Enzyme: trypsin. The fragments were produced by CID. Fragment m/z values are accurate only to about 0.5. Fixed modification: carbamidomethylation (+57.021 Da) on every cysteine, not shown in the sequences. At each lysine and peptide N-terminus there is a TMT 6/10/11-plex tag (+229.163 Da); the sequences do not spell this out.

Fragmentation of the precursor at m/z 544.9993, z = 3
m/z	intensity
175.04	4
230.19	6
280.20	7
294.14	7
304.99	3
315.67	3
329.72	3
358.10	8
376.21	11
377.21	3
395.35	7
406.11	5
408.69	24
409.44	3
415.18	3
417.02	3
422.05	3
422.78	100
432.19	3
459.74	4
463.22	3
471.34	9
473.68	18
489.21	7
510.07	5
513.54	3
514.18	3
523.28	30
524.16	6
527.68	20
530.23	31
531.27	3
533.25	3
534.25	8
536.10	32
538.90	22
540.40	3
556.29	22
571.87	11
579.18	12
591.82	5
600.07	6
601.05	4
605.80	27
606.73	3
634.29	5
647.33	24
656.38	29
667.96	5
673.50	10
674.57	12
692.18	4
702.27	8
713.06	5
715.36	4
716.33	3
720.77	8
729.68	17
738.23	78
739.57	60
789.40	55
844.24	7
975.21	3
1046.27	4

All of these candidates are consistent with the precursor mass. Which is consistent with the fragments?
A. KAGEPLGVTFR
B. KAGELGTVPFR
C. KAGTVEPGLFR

Option A, KAGEPLGVTFR. How many b and y ions match? 21 for A, 15 for B and 15 for C.

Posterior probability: 99%
Annotation: y1 (175.04); b3 2+ (358.10); y7 2+ (395.35); y3-NH3 (406.11); b4 2+ (422.78); y8 2+ (459.74); b5 2+ (471.34); b6 2+ (527.68); precursor-H2O 3+ (538.90); b7 2+ (556.29); y5 (579.18); b8 2+ (605.80); b9-H2O 2+ (647.33); b9 2+ (656.38); y6 (692.18); b3 (715.36); b10 2+ (729.68); y7 (789.40)